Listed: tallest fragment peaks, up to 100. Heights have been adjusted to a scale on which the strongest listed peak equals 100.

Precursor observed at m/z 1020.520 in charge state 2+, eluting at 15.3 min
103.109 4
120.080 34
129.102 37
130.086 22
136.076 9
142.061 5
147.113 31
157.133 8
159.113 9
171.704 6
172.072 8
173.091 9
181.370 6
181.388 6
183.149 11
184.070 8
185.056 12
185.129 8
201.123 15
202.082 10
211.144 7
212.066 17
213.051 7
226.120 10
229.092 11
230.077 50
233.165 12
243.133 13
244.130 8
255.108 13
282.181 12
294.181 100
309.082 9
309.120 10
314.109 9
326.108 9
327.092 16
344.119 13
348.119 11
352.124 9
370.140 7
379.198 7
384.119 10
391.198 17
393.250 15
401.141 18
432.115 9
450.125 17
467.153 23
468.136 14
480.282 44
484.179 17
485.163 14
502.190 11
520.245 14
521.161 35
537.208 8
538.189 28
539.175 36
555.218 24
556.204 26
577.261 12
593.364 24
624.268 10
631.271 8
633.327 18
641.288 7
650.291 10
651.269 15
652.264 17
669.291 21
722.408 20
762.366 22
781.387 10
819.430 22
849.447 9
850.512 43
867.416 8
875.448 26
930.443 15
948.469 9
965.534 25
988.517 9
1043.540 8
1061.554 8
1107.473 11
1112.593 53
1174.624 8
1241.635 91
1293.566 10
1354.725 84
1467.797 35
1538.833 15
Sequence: DNNGTALLEFDKELSVFK, 0.99
Mods: none
Molecular formula: C91H142N22O31
Calculated monoisotopic mass: 2039.0211 Da
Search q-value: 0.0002
Observed mass: 2039.025 Da
Marked peaks: immonium F (120.080), y1-18 (129.102), y1-17 (130.086), y1 (147.113), internal-AL-28 (157.133), internal-NG (172.072), internal-TA (173.091), internal-AL (185.129), internal-LS (201.123), a2 (202.082), b2-18 (212.066), b2-17 (213.051), internal-NN (229.092), b2 (230.077), internal-LE (243.133), internal-DK (244.130), y2 (294.181), b3-18 (326.108), b3-17 (327.092), b3 (344.119), b4-17 (384.119), internal-FDK (391.198), y3 (393.250), b4 (401.141), y4 (480.282), b5-18 (484.179), b5-17 (485.163), b5 (502.190), b6-18 (555.218), b6-17 (556.204), y5 (593.364), b7-17 (669.291), y6 (722.408), b8-18 (781.387), y7 (850.512), y8 (965.534), y9 (1112.593), y10 (1241.635), y11 (1354.725), y12 (1467.797), y13 (1538.833)

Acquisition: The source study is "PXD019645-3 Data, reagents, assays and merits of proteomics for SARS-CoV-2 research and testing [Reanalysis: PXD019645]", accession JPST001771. Sample details: material: cells. Peptides were generated by digestion with trypsin. Run on Orbitrap Fusion Lumos.